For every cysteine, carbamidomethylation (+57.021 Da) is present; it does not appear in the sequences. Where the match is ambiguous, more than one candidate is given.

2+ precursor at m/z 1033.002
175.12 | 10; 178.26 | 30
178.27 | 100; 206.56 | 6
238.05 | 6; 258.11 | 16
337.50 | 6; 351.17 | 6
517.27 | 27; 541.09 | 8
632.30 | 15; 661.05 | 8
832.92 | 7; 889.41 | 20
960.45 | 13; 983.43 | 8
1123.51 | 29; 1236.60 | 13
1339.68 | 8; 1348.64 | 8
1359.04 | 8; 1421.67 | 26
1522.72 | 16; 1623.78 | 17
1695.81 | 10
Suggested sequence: GAEIATTGQLYAAWDGGLDR
Posterior probability: 99%
Modified residues: none
Molecular formula: C90H137N25O31
Theoretical neutral mass: 2063.9912 Da
Bond coverage: 11 of 19
Neutral mass: 2063.989 Da
Interpreted peaks:
* 175.12 = y1
* 258.11 = b3
* 517.27 = y5
* 632.30 = y6
* 889.41 = y8
* 960.45 = y9
* 1123.51 = y10
* 1236.60 = y11
* 1421.67 = y13
* 1522.72 = y14
* 1623.78 = y15

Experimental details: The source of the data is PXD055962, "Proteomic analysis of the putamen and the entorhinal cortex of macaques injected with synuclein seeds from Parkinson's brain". Conditions of this sample: organism: Papio (baboon). Protease for the digest: trypsin. How were the spectra acquired? On Orbitrap Fusion Lumos, using HCD.